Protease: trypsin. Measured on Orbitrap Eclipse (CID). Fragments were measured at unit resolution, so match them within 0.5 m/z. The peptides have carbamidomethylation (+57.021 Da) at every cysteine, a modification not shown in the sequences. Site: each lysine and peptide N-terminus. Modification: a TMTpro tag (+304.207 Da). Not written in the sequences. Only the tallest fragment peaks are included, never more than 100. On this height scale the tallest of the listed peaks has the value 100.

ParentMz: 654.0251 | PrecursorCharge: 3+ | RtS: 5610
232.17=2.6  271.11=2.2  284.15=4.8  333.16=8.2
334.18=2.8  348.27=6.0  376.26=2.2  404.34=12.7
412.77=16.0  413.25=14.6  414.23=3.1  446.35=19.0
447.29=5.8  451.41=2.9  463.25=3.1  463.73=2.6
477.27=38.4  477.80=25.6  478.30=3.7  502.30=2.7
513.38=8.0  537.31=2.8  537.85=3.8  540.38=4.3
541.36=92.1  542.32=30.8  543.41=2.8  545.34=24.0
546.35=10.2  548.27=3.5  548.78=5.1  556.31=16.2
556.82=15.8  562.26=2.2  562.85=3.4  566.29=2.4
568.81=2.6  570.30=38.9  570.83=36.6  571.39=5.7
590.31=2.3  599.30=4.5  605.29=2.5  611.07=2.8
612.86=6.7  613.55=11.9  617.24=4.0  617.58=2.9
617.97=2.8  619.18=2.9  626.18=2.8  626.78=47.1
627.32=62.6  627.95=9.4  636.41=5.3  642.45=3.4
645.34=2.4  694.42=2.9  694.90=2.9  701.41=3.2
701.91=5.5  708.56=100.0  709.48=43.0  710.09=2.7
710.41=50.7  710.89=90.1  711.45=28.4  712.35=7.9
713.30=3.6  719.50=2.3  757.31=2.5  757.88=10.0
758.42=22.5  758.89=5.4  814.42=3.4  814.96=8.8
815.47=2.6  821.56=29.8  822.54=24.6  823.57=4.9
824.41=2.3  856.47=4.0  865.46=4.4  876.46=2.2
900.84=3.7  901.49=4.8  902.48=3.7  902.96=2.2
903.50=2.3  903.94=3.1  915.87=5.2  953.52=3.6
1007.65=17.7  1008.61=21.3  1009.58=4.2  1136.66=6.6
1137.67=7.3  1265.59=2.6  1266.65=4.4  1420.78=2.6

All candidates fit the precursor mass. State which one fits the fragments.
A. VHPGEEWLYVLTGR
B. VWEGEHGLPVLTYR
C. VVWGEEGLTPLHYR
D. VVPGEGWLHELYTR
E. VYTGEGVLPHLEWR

Best fit: A

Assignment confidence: secure, 99%
Marked peaks:
232.17 → y2
333.16 → y3
446.35 → y4
545.34 → y5
821.56 → y7
1007.65 → y8
1136.66 → y9
710.41 → y12++
404.34 → b1
541.36 → b2
412.77 → b5++
953.52 → b6
477.27 → b6++
570.30 → b7++
627.32 → b8++
757.88 → b10++
513.38 → a2
708.56 → y6 or b9++
447.29 → y4 13C
542.32 → b2 13C
546.35 → y5 13C